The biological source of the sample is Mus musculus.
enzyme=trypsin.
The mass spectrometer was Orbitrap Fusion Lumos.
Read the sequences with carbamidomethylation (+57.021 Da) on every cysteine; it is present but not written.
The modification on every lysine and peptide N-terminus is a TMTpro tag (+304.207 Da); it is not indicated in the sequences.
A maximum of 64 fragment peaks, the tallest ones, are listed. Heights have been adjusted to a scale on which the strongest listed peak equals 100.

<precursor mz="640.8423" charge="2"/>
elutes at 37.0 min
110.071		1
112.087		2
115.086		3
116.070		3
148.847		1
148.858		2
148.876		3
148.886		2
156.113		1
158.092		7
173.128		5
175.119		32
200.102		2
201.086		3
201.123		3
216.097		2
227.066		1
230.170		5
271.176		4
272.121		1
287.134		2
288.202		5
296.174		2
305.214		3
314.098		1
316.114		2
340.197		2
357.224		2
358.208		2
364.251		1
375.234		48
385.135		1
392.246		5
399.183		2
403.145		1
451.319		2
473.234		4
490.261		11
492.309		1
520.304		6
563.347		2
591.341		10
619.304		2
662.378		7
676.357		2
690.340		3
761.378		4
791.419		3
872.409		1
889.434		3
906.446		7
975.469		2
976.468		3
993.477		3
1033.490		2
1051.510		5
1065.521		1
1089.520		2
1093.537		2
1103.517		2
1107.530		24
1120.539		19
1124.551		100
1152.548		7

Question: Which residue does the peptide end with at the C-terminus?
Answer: That is arginine (R).

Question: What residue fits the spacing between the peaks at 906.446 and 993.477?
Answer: The gap comes to 87.031. The residue that fits is serine (S), residue mass 87.032.

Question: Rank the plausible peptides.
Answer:
#1 SQAAEDSLR - 99%

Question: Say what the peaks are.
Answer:
- 112.087: R-NH3 immonium
- 158.092: y1-NH3
- 173.128: int SL-CO
- 175.119: y1
- 200.102: int QA
- 201.086: int AE
- 201.123: int SL
- 271.176: y2-NH3
- 272.121: int AAE
- 288.202: y2
- 305.214: whole tag
- 316.114: int AED
- 357.224: y3-H2O
- 358.208: y3-NH3
- 364.251: a1
- 375.234: y3
- 392.246: b1
- 403.145: int AEDS
- 473.234: y4-NH3
- 490.261: y4
- 492.309: a2
- 520.304: b2
- 563.347: a3
- 591.341: b3
- 619.304: y5
- 662.378: b4
- 690.340: y6
- 761.378: y7
- 791.419: b5
- 872.409: y8-NH3
- 889.434: y8
- 906.446: b6
- 975.469: b7-H2O
- 993.477: b7

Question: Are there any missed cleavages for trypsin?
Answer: No missed sites.